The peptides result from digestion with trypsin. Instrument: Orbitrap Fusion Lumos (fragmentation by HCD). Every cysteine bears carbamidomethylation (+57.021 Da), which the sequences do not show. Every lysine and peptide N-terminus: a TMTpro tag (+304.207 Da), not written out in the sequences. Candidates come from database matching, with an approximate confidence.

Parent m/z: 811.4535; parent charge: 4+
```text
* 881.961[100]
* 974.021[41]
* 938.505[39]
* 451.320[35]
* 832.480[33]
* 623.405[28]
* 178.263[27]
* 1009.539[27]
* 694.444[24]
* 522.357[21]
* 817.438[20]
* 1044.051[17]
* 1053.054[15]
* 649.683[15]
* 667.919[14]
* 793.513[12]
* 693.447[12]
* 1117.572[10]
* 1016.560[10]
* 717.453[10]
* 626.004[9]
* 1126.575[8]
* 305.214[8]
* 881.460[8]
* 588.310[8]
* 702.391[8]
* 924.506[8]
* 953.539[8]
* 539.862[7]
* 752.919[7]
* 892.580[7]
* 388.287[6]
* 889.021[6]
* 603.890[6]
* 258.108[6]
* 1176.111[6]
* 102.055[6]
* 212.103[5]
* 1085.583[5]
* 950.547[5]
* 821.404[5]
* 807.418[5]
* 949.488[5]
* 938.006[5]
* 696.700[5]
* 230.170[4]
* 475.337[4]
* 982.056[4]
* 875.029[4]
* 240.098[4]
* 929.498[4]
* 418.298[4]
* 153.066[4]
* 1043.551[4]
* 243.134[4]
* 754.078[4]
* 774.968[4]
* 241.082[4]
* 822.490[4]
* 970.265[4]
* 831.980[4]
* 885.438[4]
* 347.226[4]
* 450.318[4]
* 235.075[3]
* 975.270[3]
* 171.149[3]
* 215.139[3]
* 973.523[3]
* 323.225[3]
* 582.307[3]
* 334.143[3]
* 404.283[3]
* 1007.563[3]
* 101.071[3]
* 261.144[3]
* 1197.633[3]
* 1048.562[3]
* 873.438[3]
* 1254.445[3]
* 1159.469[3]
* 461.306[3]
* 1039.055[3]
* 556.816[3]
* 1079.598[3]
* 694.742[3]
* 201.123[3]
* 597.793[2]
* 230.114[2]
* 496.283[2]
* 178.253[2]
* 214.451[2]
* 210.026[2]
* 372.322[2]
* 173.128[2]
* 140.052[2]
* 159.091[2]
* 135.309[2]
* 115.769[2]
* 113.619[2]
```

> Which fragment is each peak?
881.96: b12++, 974.02: b14++, 938.51: b13++, 451.32: y1, 623.41: y3, 1009.54: b15++, 694.44: y4, 522.36: y2, 817.44: b11++, 1044.05: b16-H2O++, 1053.05: b16++, 793.51: y5, 1117.57: b17-H2O++, 1126.58: b17++, 305.21: whole tag, 702.39: b9++, 752.92: b10++, 892.58: y6, 258.11: internal QE, 1176.11: b18++, 102.06: immonium E, 212.10: internal TQ-H2O, 240.10: internal QE-H2O, 929.50: b13-H2O++, 418.30: b1, 243.13: internal EI, 235.08: internal SM[+15.9949], 215.14: internal TI, 334.14: internal SM[+15.9949]V, 101.07: immonium Q, 230.11: internal TQ

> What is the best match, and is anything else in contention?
{"ITQETIRQETEEIAASM[+15.9949]VVVATAK": "99%"}

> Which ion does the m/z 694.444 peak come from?
The ion at m/z 694.444 is y4, corresponding to the last 4 residues (ATAK), charge 1+.

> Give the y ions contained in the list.
y1, y2, y3, y4, y5 and y6.

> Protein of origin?
Titin (Ttn, A2ASS6), residues 551 to 574.

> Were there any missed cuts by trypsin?
1 left uncut: after R7.